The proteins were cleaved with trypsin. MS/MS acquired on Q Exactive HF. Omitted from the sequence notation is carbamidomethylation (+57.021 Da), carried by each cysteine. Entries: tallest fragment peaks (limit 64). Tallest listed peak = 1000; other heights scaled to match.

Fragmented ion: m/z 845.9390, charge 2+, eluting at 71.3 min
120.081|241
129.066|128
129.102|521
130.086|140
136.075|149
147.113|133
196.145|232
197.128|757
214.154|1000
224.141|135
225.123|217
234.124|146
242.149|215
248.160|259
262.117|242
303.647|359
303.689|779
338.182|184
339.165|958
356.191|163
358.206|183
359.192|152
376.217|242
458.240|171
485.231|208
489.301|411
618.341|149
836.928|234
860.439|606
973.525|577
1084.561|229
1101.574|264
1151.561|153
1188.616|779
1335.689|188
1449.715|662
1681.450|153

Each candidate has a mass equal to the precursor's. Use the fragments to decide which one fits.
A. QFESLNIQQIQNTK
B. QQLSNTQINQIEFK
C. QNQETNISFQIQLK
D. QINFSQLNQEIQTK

Answer: D
Matched b and y ions per candidate: 2 for A, 1 for B, 1 for C and 13 for D.

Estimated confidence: confident
Marked peaks: y1 at 147.113, y2 at 248.160, y3 at 376.217, y4 at 489.301, y5 at 618.341, y7 at 860.439, y8 at 973.525, y9 at 1101.574, y10 at 1188.616, y11 at 1335.689, y12 at 1449.715, b2 at 242.149, b3 at 356.191, y1-H2O at 129.102, y1-NH3 at 130.086, y3-H2O at 358.206, y3-NH3 at 359.192, y9-NH3 at 1084.561, b2-H2O at 224.141, b2-NH3 at 225.123, b3-H2O at 338.182, b3-NH3 at 339.165, a2 at 214.154, parent-H2O(2+) at 836.928, int(NF-CO) at 234.124, int(NF) at 262.117, int(LNQE) at 485.231, imm. F at 120.081